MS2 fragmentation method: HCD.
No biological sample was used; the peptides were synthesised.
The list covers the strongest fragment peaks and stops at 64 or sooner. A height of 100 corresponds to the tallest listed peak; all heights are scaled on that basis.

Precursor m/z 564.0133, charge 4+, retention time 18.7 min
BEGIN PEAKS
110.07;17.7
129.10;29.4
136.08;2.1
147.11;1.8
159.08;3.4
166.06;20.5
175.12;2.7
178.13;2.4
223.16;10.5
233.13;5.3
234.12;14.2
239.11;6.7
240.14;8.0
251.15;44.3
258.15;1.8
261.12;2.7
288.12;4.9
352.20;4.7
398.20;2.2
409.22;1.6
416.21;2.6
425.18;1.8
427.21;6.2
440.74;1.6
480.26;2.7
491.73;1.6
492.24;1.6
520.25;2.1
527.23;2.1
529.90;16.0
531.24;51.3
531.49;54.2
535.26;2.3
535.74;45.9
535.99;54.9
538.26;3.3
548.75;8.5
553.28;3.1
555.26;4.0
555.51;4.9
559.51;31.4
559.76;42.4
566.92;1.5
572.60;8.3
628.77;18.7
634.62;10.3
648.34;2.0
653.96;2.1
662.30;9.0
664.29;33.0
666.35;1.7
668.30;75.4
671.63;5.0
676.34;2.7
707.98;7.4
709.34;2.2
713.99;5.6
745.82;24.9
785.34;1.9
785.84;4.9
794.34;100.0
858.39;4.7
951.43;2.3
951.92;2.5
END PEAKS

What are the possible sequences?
{"IHTGEKPYAC(+57.02)NEC(+57.02)GRAFSR": "confident"}

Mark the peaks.
* 110.07 = imm H
* 136.08 = imm Y
* 159.08 = TG internal
* 175.12 = y1
* 223.16 = a2
* 233.13 = PY-CO internal
* 239.11 = HT internal
* 240.14 = EK-H2O internal
* 251.15 = b2
* 258.15 = EK internal
* 261.12 = PY internal
* 288.12 = TGE internal
* 352.20 = b3
* 409.22 = b4
* 416.21 = TGEK internal
* 425.18 = HTGE internal
* 427.21 = y7^2+
* 480.26 = y4
* 491.73 = y8^2+
* 520.25 = b5-H2O
* 529.90 = y13^3+
* 535.74 = y18^4+
* 535.99 = y18^4+ 13C
* 538.26 = b5
* 548.75 = y9^2+
* 559.51 = p-H2O^4+
* 559.76 = p-NH3^4+
* 572.60 = y14^3+
* 628.77 = y10^2+
* 634.62 = y16^3+
* 648.34 = b6-H2O
* 664.29 = y11^2+
* 666.35 = b6
* 668.30 = y17^3+
* 713.99 = y18^3+
* 745.82 = y12^2+
* 785.34 = y13-H2O^2+
* 785.84 = y13-NH3^2+
* 794.34 = y13^2+
* 858.39 = y14^2+
* 951.43 = y16^2+